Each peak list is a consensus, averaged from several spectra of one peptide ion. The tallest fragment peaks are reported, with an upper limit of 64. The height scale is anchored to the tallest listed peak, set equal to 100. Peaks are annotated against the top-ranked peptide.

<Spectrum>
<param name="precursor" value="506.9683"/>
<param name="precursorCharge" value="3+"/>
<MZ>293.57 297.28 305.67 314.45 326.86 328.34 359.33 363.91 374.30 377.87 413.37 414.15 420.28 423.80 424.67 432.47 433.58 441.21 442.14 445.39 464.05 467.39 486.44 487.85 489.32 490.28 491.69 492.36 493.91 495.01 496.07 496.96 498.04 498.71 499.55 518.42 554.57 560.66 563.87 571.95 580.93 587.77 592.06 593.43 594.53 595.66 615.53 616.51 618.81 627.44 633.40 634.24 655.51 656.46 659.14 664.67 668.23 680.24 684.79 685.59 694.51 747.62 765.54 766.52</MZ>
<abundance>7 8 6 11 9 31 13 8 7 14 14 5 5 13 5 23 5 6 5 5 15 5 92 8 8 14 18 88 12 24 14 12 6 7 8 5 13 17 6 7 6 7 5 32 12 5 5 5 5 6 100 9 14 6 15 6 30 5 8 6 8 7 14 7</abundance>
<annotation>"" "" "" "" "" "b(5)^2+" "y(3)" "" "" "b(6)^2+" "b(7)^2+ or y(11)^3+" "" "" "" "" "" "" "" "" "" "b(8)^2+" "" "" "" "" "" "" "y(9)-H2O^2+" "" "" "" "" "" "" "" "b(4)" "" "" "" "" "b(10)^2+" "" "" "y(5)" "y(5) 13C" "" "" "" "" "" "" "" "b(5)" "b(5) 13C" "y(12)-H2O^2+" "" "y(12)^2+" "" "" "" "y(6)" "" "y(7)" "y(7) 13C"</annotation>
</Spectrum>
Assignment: [+28.0313]-K[+28.0313]PHVHVATPHPSK[+28.0313] [99%]
Mods: dimethylation on the N-terminus, dimethylation on K1 and dimethylation on K13
Elemental formula: C71H115N21O16
Calculated monoisotopic mass: 1517.8831 Da
Bond coverage: 7 of 12
Source protein: Histone deacetylase HDT3 (HDT3, Q9LZR5)
Protein positions: 228-240
Species: Arabidopsis thaliana
Stretches of unproven order: P2-V4, P9-H10, P11-K13

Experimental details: Organism(s): Arabidopsis thaliana. Which fragmentation method? CID. Low-resolution MS/MS; allow 0.5 m/z on fragment masses.